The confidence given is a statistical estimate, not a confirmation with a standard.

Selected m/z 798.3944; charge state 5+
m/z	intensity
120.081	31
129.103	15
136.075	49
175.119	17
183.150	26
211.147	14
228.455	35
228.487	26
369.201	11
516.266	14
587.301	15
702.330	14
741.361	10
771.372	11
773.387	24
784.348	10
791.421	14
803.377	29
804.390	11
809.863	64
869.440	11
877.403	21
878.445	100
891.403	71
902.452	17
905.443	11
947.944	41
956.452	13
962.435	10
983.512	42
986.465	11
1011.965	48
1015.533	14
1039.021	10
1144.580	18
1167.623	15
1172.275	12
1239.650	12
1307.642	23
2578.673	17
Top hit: VDFADTEHRYQQQYLQPLPLTHYELVTDAFGHR [confident]
Chemical formula: C181H263N49O54 | Intensity explained: 75% | Backbone bonds with an ion: 16 of 32 | Protein: RNA-binding protein 15 (RBM15, Q96T37) | Protein's organism: Homo sapiens
Ion assignments: y1 = 175.119, y3 = 369.201, y4 = 516.266, y5 = 587.301, y6 = 702.330, y7 = 803.377, y8 = 902.452, y9 = 1015.533, y10 = 1144.580, y11 = 1307.642, y13^2 = 773.387, y15^2 = 878.445, y17^2 = 983.512, b13^2 = 809.863, b14^2 = 891.403, b15^2 = 947.944, b16^2 = 1011.965, y15-18^2 = 869.440, y18-17^2 = 1039.021, int PL-28 = 183.150, int PL = 211.147, int PLTHYE = 741.361, immonium F = 120.081, immonium Y = 136.075

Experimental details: Derived from Homo sapiens. The proteins underwent trypsin digestion. Acquisition: HCD on Orbitrap Exploris 480.